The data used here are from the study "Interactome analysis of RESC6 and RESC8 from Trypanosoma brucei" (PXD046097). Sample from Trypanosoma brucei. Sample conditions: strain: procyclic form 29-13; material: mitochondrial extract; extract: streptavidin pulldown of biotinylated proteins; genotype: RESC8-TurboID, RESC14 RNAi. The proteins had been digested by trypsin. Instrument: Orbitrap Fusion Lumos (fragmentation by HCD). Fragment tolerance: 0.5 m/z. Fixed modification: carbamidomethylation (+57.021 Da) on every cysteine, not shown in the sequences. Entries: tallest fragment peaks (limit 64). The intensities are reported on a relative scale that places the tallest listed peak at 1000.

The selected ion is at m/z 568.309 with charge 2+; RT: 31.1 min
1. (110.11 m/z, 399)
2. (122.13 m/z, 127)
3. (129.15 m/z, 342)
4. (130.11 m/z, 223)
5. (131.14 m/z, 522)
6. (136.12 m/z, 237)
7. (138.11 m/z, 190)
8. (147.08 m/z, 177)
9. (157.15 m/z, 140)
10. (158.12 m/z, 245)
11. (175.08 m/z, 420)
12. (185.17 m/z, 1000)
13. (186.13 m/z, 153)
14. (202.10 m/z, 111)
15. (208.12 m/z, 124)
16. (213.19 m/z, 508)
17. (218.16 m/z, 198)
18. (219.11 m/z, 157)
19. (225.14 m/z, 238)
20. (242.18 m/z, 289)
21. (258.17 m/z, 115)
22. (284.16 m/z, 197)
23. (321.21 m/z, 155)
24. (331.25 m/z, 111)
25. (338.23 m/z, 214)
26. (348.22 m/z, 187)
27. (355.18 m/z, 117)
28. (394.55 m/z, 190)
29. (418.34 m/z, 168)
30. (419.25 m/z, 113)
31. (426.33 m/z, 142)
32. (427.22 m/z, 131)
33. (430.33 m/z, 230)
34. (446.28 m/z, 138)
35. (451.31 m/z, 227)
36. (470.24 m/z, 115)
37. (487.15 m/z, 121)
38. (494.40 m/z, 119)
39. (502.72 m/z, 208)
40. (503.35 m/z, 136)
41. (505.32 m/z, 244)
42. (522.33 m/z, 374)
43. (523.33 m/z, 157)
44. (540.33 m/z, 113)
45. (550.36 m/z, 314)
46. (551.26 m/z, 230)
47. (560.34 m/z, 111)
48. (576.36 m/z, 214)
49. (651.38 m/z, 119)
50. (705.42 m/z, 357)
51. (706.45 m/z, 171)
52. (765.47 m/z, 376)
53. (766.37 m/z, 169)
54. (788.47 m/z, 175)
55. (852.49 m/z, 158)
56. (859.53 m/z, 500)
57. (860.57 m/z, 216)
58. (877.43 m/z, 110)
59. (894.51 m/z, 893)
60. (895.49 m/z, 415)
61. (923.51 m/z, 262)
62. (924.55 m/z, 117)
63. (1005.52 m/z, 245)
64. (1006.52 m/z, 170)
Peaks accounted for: y1 +K = 147.08, y2 +A = 218.16, y3 +I = 331.25, y4 +S = 418.34, y5 +S = 505.32, y6 +A = 576.36, y7 +E = 705.42, y8 +M(+15.99) = 852.49, y9 +A = 923.51, b2 +VL = 213.19, b3 +A = 284.16, b5 +M(+15.99)E = 560.34, y1-H2O = 129.15, a2 = 185.17, y7 13C = 706.45, y9 13C = 924.55
Candidates, best first:
1. VLAM(+15.99)EASSIAK - 0.99
Formula: C48H86N12O17S
Matched intensity: 29%
Cleavages seen: 9 of 10
Measured neutral mass: 1134.603 Da
Order taken from the database: V1-L2